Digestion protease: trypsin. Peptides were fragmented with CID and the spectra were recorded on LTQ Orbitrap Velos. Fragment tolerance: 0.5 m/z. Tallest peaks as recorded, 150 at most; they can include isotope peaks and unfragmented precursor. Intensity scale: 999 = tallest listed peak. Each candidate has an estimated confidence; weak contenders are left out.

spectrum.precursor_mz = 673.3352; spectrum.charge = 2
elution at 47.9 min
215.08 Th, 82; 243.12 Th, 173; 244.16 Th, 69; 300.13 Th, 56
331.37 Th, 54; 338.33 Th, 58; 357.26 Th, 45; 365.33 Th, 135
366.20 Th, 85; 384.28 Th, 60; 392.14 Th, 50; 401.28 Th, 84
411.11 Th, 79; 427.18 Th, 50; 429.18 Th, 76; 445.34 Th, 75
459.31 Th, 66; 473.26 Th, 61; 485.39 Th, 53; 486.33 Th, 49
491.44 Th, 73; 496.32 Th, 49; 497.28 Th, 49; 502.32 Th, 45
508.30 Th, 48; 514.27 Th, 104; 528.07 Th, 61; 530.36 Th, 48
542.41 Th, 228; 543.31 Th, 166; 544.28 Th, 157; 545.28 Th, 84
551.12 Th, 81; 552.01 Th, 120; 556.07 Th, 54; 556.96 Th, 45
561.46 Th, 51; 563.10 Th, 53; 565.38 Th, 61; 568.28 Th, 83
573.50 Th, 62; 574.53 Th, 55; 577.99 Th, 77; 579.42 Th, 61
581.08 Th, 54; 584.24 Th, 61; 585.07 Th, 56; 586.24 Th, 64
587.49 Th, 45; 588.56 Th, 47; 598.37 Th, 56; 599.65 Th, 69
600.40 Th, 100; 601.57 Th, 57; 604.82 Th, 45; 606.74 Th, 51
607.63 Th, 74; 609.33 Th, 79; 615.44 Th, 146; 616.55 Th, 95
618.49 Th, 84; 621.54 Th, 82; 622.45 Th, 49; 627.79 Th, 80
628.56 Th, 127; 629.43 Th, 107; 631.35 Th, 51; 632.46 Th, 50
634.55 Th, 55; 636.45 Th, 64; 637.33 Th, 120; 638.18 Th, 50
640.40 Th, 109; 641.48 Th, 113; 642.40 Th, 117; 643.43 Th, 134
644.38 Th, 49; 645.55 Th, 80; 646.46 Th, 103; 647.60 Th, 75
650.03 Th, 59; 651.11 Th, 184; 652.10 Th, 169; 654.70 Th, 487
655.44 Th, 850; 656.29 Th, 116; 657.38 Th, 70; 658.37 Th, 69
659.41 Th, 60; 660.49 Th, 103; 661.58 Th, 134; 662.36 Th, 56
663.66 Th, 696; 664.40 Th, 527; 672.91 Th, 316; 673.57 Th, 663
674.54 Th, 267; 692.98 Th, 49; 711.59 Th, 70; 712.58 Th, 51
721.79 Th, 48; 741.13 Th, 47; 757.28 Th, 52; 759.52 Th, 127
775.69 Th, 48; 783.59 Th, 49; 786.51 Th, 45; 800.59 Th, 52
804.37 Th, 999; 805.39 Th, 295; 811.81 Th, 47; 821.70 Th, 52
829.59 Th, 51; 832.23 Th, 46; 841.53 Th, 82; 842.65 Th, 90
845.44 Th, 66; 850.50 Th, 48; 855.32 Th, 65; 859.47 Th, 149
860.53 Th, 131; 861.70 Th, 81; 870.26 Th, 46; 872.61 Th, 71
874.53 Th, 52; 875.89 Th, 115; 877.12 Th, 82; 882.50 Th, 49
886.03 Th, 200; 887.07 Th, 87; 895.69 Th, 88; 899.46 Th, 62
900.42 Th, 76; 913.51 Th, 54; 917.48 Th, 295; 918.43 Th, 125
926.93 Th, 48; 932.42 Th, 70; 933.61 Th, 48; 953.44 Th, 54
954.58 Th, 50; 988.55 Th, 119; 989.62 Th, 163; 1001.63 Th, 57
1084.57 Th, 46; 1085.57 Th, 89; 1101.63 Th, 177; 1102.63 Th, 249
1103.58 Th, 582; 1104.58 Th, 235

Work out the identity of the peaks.
392.14 -> y4; 804.37 -> y7 +PEW; 917.48 -> y8 +L; 1103.58 -> y10 +GE; 243.12 -> b2 +LE; 300.13 -> b3 +G; 429.18 -> b4 +E; 542.41 -> b5 +L; 899.46 -> y8-H2O; 900.42 -> y8-NH3; 1085.57 -> y10-H2O; 411.11 -> b4-H2O; 215.08 -> a2; 401.28 -> a4; 514.27 -> a5; 664.40 -> prec-H2O^2+; 805.39 -> y7 isotope; 918.43 -> y8 isotope; 1104.58 -> y10 isotope

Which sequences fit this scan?
LEGELPEWSSAK (near certain, 98%)

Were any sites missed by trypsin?
There are none.

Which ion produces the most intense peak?
At m/z 804.37: y7, corresponding to the last 7 residues (PEWSSAK), charge 1+.

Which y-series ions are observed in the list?
y4, y7, y8 and y10.